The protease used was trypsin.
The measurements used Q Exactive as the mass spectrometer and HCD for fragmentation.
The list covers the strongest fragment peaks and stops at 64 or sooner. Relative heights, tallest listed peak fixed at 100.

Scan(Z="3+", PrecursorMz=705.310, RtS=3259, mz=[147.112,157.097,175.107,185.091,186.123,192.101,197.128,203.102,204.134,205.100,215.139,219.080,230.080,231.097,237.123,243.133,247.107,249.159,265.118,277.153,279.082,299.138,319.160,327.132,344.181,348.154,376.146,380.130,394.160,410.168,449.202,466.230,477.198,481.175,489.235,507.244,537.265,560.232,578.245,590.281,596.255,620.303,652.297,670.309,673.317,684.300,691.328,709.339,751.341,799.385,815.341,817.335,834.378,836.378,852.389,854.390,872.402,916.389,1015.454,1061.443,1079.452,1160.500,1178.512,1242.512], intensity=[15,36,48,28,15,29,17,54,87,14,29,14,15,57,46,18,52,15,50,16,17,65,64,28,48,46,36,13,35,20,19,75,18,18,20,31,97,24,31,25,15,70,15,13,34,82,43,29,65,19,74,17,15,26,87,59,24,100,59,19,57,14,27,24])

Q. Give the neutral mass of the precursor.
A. It comes to 2112.908 Da, via (m/z − 1.00728) × 3.

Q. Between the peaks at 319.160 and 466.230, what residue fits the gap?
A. Gap: 147.070 | Match: phenylalanine (F) | Residue mass: 147.068

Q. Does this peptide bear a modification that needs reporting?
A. The answer is yes: oxidation on M12.

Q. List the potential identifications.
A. {"TTYTELYYYTMM[+15.9949]AFDGK": "98%"}

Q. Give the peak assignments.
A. y8 at 916.389, y5 at 537.265, y8-CH4SO at 852.389, y2 at 204.134, y6 at 684.300, y4 at 466.230, y7 at 815.341, y6-CH4SO at 620.303, internal YY-CO at 299.138, y7-CH4SO at 751.341, y3 at 319.160, y9-CH4SO at 1015.454, b7-H2O at 854.390, internal TE at 231.097, y9 at 1079.452, b2 at 203.102, internal TY-H2O at 247.107, internal TY at 265.118, internal TEL at 344.181, a2 at 175.107, b3-H2O at 348.154, internal TY-CO at 237.123, b6-H2O at 691.328, internal YTE-H2O at 376.146, internal YTE at 394.160, internal YTEL at 507.244, b5-H2O at 578.245, b6 at 709.339, internal EL-CO at 215.139, internal YY at 327.132, b2-H2O at 185.091, y10-CH4SO at 1178.512, y10 at 1242.512, b7 at 872.402, b4-H2O at 449.202, y9-H2O at 1061.443, internal M[+15.9949]AFD at 481.175, internal EL at 243.133, internal MM[+15.9949] at 279.082, internal LY at 277.153, internal LY-CO at 249.159, y2-H2O at 186.123, b5 at 596.255, y1 at 147.112, internal M[+15.9949]A at 219.080, internal TMM[+15.9949] at 380.130

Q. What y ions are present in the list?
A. y1, y2, y3, y4, y5, y6, y7, y8, y9 and y10.

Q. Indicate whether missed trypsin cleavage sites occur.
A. There are none.